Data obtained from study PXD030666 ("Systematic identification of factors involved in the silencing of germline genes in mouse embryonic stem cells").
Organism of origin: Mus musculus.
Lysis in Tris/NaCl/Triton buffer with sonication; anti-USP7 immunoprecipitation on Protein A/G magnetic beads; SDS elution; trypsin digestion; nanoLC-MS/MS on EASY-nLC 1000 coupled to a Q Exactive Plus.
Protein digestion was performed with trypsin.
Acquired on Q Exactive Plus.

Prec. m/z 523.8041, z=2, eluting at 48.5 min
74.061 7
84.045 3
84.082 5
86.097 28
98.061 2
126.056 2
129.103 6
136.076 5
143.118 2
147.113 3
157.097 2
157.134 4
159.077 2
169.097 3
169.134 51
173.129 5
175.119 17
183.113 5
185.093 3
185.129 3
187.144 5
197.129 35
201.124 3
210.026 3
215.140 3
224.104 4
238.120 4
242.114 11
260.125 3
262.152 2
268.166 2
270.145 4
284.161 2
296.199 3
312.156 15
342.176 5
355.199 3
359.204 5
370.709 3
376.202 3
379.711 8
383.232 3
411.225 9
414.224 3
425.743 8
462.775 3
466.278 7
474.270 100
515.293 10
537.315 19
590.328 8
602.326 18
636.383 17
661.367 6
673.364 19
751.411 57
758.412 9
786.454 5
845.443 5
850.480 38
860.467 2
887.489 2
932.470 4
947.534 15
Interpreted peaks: {"imm(K-NH3)": 84.08, "imm(Y)": 136.08, "a2": 169.13, "y1": 175.12, "b2": 197.13, "b3": 296.20, "int(PVD)": 312.16, "a4": 383.23, "b4": 411.23, "y7(2+)": 425.74, "y3": 466.28, "y8(2+)": 474.27, "precursor-NH3(2+)": 515.29, "y4": 537.32, "y5": 636.38, "y6": 751.41, "y7": 850.48, "y8": 947.53}
Potential peptides:
  VPVDVAYKR, 99%
Modified residues: none | Chemical formula: C48H79N13O13 | Calculated monoisotopic mass: 1045.5920 Da | Mass error: +1.5 ppm | Share of listed intensity explained: 63% | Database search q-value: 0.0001 | Order not fixed by the main ion series: Y7-K8